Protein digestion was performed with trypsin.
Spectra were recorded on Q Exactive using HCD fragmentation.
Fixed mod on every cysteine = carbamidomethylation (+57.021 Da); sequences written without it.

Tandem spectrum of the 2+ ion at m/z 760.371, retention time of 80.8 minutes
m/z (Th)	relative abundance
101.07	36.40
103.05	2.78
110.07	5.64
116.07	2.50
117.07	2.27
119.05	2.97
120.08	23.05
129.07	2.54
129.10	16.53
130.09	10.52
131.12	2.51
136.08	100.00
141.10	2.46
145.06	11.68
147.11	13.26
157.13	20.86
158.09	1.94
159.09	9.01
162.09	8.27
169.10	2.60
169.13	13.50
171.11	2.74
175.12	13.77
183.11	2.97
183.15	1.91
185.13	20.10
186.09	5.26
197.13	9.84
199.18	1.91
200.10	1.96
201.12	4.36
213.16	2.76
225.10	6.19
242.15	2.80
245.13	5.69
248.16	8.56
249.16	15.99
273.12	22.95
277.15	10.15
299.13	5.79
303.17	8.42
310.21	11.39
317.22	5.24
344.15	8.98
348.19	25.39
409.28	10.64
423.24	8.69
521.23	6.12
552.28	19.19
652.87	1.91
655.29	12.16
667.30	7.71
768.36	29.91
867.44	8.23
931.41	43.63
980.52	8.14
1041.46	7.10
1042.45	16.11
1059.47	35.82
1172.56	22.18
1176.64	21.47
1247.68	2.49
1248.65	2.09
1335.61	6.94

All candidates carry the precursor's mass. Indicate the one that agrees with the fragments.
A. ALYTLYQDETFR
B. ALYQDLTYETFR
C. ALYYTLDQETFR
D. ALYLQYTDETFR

D fits best.

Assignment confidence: firm, 99%
Annotation: imm. Y = 136.08 | y(7) = 931.41 | imm. Q = 101.07 | y(8) = 1059.47 | y(6) = 768.36 | b(3) = 348.19 | imm. F = 120.08 | y(9) = 1172.56 | a(2) = 157.13 | b(2) = 185.13 | y(4) = 552.28 | y(8)-NH3 = 1042.45 | internal-LY-CO = 249.16 | y(1) = 175.12 | internal-LY = 277.15 | y(3) = 423.24 | y(5) = 667.30 | y(8)-H2O = 1041.46 | y(10) = 1335.61 | y(8)-H2O^2 = 521.23 | internal-LQ = 242.15 | y(1)-NH3 = 158.09